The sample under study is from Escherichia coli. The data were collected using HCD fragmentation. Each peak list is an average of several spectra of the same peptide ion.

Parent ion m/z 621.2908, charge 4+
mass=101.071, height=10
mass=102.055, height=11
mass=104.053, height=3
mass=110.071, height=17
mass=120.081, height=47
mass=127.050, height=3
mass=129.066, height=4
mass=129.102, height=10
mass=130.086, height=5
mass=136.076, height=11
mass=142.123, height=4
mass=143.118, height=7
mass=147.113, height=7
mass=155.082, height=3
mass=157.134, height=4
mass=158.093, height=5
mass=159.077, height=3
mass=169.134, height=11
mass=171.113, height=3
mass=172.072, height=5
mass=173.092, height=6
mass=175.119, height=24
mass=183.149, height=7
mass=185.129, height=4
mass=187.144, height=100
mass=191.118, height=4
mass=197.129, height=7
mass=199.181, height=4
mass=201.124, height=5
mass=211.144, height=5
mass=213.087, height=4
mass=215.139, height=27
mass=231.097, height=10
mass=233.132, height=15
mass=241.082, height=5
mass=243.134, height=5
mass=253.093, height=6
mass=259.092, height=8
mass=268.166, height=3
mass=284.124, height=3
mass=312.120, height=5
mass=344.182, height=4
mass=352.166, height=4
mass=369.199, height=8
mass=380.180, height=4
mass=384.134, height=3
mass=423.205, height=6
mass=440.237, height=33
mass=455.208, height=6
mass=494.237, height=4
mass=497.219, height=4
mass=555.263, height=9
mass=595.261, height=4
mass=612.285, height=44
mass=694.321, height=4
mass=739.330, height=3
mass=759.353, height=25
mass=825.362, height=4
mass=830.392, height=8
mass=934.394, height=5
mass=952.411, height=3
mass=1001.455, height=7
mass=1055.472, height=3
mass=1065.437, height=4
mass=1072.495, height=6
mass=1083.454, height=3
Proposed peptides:
1. TLEEAEAAVHDMLAGNAFGDAGHR	90%
Chemical formula: C104H160N32O37S
Calculated mass: 2481.1343 Da
Explained intensity: 76%
Protein's organism: Escherichia coli
Stretches of unproven order: T1-L2, E4-L13, G15-N16, G22-H23
Annotation:
* 187.144 = a2+
* 120.081 = F immonium
* 612.285 = y6+
* 440.237 = y4+
* 215.139 = b2+
* 759.353 = y7+
* 175.119 = y1+
* 110.071 = H immonium
* 102.055 = E immonium
* 231.097 = internal EE-CO
* 101.071 = internal AG-CO
* 555.263 = y5+
* 259.092 = internal EE
* 369.199 = y3+
* 830.392 = y8+
* 1001.455 = y10+
* 143.118 = internal AV-CO
* 197.129 = b2-H2O+
* 253.093 = internal HD
* 1072.495 = y11+
* 423.205 = internal AVHD
* 172.072 = internal GN
* 158.093 = y1-NH3+
* 241.082 = internal EE-H2O
* 243.134 = internal LE
* 129.066 = internal AG
* 185.129 = internal LA
* 380.180 = y7++
* 157.134 = internal LA-CO
* 344.182 = b3+
* 352.166 = internal VHD
* 497.219 = internal HDML
* 595.261 = y6-NH3+
* 384.134 = internal HDM
* 104.053 = M immonium
* 1055.472 = y11-NH3+
* 171.113 = internal AV